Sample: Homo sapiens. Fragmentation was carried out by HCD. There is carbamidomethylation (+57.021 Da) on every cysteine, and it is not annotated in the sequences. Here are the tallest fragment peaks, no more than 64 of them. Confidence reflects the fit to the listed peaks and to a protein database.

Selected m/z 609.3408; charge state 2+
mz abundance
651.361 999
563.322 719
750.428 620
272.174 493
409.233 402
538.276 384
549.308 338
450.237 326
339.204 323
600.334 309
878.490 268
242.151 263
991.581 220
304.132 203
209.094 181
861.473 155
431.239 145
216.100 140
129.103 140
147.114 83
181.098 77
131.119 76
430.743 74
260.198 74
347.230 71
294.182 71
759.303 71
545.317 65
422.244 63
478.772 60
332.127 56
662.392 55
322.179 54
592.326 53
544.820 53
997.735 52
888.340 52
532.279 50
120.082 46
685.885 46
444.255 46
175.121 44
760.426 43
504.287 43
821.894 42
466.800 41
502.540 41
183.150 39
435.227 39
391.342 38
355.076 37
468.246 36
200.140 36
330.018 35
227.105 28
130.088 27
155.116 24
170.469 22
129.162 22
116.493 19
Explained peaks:
175.121  y1
272.174  y2
409.233  y3
538.276  y4
651.361  y5
750.428  y6
878.490  y7
991.581  y8
544.820  y9++
227.105  b2
468.246  b4
861.473  y7-NH3
430.743  y7-H2O++
431.239  y7-NH3++
209.094  b2-H2O
322.179  b3-H2O
450.237  b4-H2O
549.308  b5-H2O
662.392  b6-H2O
600.334  p-H2O++
242.151  internal LQ
339.204  internal PLQ
545.317  y9++ isotope
Best candidate: EPLQVLEHPR
Confidence in the match: 99%
Error: +8.7 ppm
Share of listed intensity explained: 68%
Source protein: Endoplasmic reticulum aminopeptidase 1 (ERAP1, Q9NZ08)
Stretches of unproven order: none